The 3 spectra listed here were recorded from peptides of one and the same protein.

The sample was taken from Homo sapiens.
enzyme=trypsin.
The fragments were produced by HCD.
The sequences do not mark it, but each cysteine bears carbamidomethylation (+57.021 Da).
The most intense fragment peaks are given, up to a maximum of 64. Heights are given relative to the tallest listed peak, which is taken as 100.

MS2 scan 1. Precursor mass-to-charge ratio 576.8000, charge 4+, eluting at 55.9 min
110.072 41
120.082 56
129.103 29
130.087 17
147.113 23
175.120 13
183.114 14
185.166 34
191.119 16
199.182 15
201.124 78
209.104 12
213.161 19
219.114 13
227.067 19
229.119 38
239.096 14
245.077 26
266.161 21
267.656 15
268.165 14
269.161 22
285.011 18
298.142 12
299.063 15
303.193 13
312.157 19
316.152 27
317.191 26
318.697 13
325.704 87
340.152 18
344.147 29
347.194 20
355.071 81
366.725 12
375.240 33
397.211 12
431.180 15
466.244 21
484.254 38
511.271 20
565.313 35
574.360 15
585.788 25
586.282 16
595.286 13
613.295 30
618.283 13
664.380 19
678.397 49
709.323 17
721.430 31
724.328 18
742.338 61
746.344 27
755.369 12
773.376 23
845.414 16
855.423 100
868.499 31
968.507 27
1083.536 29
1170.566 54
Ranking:
* HKAQ[Deamidated]VLVEDISDILEEHAEK	0.99
Fragment annotation:
110.072 41 immonium H
120.082 56 n/a
129.103 29 y_1-H2O
130.087 17 y_1-NH3
147.113 23 y_1
175.120 13 n/a
183.114 14 n/a
185.166 34 n/a
191.119 16 n/a
199.182 15 n/a
201.124 78 n/a
209.104 12 n/a
213.161 19 n/a
219.114 13 n/a
227.067 19 n/a
229.119 38 n/a
239.096 14 n/a
245.077 26 n/a
266.161 21 b_2
267.656 15 n/a
268.165 14 n/a
269.161 22 n/a
285.011 18 n/a
298.142 12 DIS-H2O internal
299.063 15 n/a
303.193 13 n/a
312.157 19 n/a
316.152 27 DIS internal
317.191 26 n/a
318.697 13 n/a
325.704 87 n/a
340.152 18 n/a
344.147 29 VED internal
347.194 20 y_3
355.071 81 n/a
366.725 12 n/a
375.240 33 n/a
397.211 12 n/a
431.180 15 DISD internal
466.244 21 b_4
484.254 38 y_4
511.271 20 b_9²⁺
565.313 35 b_5
574.360 15 n/a
585.788 25 y_10²⁺
586.282 16 n/a
595.286 13 y_5-H2O
613.295 30 y_5
618.283 13 n/a
664.380 19 n/a
678.397 49 b_6
709.323 17 n/a
721.430 31 n/a
724.328 18 y_6-H2O
742.338 61 y_6
746.344 27 n/a
755.369 12 n/a
773.376 23 n/a
845.414 16 n/a
855.423 100 y_7
868.499 31 n/a
968.507 27 y_8
1083.536 29 y_9
1170.566 54 y_10

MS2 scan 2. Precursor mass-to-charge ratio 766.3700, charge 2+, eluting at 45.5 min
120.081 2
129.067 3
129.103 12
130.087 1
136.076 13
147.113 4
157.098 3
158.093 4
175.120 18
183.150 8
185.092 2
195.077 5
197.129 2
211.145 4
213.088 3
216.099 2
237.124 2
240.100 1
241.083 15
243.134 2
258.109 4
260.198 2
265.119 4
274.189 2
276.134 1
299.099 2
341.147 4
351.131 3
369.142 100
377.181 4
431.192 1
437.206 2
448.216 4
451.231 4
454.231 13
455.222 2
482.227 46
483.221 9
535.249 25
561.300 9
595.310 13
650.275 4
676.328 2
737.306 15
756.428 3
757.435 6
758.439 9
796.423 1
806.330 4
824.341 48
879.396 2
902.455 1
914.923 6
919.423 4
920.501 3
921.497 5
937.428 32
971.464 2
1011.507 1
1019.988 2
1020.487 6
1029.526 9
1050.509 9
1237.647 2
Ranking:
* [Gln->pyro-Glu]-QEQLLLSSDSASDR	0.99
Fragment annotation:
120.081 2 n/a
129.067 3 n/a
129.103 12 n/a
130.087 1 n/a
136.076 13 n/a
147.113 4 n/a
157.098 3 n/a
158.093 4 y_1-NH3
175.120 18 y_1
183.150 8 n/a
185.092 2 n/a
195.077 5 n/a
197.129 2 n/a
211.145 4 n/a
213.088 3 a_2
216.099 2 n/a
237.124 2 n/a
240.100 1 EQ-H2O internal
241.083 15 b_2
243.134 2 n/a
258.109 4 EQ internal
260.198 2 n/a
265.119 4 n/a
274.189 2 n/a
276.134 1 n/a
299.099 2 n/a
341.147 4 a_3
351.131 3 b_3-H2O
369.142 100 b_3
377.181 4 y_3
431.192 1 y_4-NH3
437.206 2 n/a
448.216 4 y_4
451.231 4 n/a
454.231 13 a_4
455.222 2 n/a
482.227 46 b_4
483.221 9 n/a
535.249 25 y_5
561.300 9 n/a
595.310 13 b_5
650.275 4 y_6
676.328 2 n/a
737.306 15 y_7
756.428 3 n/a
757.435 6 n/a
758.439 9 n/a
796.423 1 n/a
806.330 4 y_8-H2O
824.341 48 y_8
879.396 2 n/a
902.455 1 n/a
914.923 6 n/a
919.423 4 y_9-H2O
920.501 3 n/a
921.497 5 n/a
937.428 32 y_9
971.464 2 n/a
1011.507 1 n/a
1019.988 2 n/a
1020.487 6 n/a
1029.526 9 n/a
1050.509 9 y_10
1237.647 2 n/a

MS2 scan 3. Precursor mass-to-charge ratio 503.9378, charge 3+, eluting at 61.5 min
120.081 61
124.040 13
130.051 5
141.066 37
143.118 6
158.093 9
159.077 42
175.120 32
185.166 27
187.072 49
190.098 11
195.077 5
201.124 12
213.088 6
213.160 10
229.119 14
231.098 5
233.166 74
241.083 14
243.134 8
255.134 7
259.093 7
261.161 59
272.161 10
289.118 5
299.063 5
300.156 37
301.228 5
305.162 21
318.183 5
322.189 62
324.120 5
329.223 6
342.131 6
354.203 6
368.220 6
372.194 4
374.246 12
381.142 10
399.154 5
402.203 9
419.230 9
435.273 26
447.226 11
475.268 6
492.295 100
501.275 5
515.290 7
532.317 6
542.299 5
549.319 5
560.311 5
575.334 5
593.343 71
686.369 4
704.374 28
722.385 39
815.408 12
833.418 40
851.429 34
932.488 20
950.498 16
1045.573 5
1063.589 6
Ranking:
* GELFLVEETGLFR	0.99
Fragment annotation:
120.081 61 immonium F
124.040 13 n/a
130.051 5 n/a
141.066 37 n/a
143.118 6 n/a
158.093 9 y_1-NH3
159.077 42 a_2
175.120 32 y_1
185.166 27 LV-CO internal
187.072 49 b_2
190.098 11 n/a
195.077 5 n/a
201.124 12 VE-CO internal
213.088 6 ET-H2O internal
213.160 10 LV internal
229.119 14 VE internal
231.098 5 ET internal
233.166 74 LF-CO internal
241.083 14 EE-H2O internal
243.134 8 EL internal
255.134 7 n/a
259.093 7 EE internal
261.161 59 LF internal
272.161 10 a_3
289.118 5 n/a
299.063 5 n/a
300.156 37 b_3
301.228 5 n/a
305.162 21 y_2-NH3
318.183 5 GLF internal
322.189 62 y_2
324.120 5 n/a
329.223 6 n/a
342.131 6 n/a
354.203 6 n/a
368.220 6 n/a
372.194 4 n/a
374.246 12 LFL internal
381.142 10 n/a
399.154 5 n/a
402.203 9 n/a
419.230 9 a_4
435.273 26 y_3
447.226 11 b_4
475.268 6 y_4-NH3
492.295 100 y_4
501.275 5 n/a
515.290 7 n/a
532.317 6 a_5
542.299 5 b_5-H2O
549.319 5 n/a
560.311 5 b_5
575.334 5 y_5-H2O
593.343 71 y_5
686.369 4 n/a
704.374 28 y_6-H2O
722.385 39 y_6
815.408 12 n/a
833.418 40 y_7-H2O
851.429 34 y_7
932.488 20 y_8-H2O
950.498 16 y_8
1045.573 5 y_9-H2O
1063.589 6 y_9

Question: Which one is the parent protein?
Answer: Rho guanine nucleotide exchange factor 16 (ARHGEF16, Q5VV41).

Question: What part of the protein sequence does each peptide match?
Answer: HKAQVLVEDISDILEEHAEK (350-369), GELFLVEETGLFR (506-518), QEQLLLSSDSASDR (595-608).

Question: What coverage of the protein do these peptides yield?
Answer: Residue count: 47 covered of 709 total (7%).